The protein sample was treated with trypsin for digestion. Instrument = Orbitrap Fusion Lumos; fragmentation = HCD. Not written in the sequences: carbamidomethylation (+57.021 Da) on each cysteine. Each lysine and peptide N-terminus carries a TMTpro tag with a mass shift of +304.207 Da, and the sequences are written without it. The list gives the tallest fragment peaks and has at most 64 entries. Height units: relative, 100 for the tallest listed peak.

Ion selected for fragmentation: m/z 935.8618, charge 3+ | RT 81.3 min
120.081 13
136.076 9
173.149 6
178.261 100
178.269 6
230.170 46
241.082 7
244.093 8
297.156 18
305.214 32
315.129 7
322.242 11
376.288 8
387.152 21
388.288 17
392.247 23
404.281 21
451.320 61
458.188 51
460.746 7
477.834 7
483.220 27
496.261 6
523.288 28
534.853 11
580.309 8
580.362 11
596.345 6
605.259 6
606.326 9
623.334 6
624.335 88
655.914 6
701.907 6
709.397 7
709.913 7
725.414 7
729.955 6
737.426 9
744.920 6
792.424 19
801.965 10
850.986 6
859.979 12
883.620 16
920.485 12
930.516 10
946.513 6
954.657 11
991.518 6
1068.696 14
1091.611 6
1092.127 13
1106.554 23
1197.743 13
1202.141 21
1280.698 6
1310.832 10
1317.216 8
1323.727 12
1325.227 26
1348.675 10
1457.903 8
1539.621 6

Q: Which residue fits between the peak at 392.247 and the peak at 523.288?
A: Delta = 131.041; match: methionine (M) (residue mass 131.040).

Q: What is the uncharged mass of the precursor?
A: Subtract 1.00728 from the m/z and multiply the result by 3: 2804.564 Da.

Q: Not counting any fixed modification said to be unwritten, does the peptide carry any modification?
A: None.

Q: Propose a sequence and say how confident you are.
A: SMTPAQADLEFLENAKK [secure, 99%]

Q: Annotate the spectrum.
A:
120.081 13 immonium F
136.076 9 ?
173.149 6 ?
178.261 100 ?
178.269 6 ?
230.170 46 ?
241.082 7 ?
244.093 8 ?
297.156 18 internal-PAQ
305.214 32 tag ion
315.129 7 internal-QAD
322.242 11 ?
376.288 8 ?
387.152 21 ?
388.288 17 ?
392.247 23 b1
404.281 21 ?
451.320 61 y1
458.188 51 ?
460.746 7 ?
477.834 7 y3++
483.220 27 internal-PAQAD
496.261 6 ?
523.288 28 b2
534.853 11 y4++
580.309 8 ?
580.362 11 ?
596.345 6 a3
605.259 6 ?
606.326 9 b3-H2O
623.334 6 ?
624.335 88 b3
655.914 6 y6++
701.907 6 ?
709.397 7 ?
709.913 7 ?
725.414 7 ?
729.955 6 ?
737.426 9 ?
744.920 6 ?
792.424 19 b5
801.965 10 ?
850.986 6 ?
859.979 12 ?
883.620 16 y2
920.485 12 b6
930.516 10 ?
946.513 6 ?
954.657 11 y3
991.518 6 b7
1068.696 14 y4
1091.611 6 y14++
1092.127 13 ?
1106.554 23 b8
1197.743 13 y5
1202.141 21 ?
1280.698 6 ?
1310.832 10 y6
1317.216 8 ?
1323.727 12 ?
1325.227 26 ?
1348.675 10 b10
1457.903 8 y7
1539.621 6 ?

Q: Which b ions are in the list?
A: b1, b2, b3, b5, b6, b7, b8 and b10.

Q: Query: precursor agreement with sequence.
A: Computed m/z 935.8594, giving +2.6 ppm error.

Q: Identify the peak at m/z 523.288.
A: The peak at m/z 523.288 is b2: the first 2 residues (SM), charge 1+.